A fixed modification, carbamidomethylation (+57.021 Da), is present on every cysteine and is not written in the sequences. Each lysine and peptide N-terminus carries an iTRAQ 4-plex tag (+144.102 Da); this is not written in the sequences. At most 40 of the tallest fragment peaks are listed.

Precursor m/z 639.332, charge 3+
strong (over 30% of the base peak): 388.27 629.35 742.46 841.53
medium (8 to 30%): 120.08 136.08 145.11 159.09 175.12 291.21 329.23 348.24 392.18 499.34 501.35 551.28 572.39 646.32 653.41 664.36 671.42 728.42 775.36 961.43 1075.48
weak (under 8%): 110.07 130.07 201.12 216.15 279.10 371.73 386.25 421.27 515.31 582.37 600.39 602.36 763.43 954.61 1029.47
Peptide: AIWNVINWENVT[Formyl]ER (confidence 0.85)
Share of listed intensity explained: 31%
Backbone bonds with an ion: 10 of 13
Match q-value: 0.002
Protein: Superoxide dismutase [Mn], mitochondrial (Sod2, P09671)
Taxon: Mus musculus
Neutral mass: 1914.974 Da
Residues whose order the peaks leave open: N10-E13
Marked peaks: 145.11 tag ion | 159.09 Imm-W | 175.12 y1 | 216.15 b1 | 329.23 b2 | 515.31 b3 | 629.35 b4 | 646.32 y5 | 728.42 b5 | 775.36 y6 | 961.43 y7 | 1075.48 y8

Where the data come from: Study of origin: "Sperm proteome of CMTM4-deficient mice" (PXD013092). The sample under study is from Mus musculus. Recorded for this sample: material: sperm; itraq mix: Cmtm4 knockout and wild type. Proteins were subjected to digestion with trypsin. What were the spectra measured on? Q Exactive.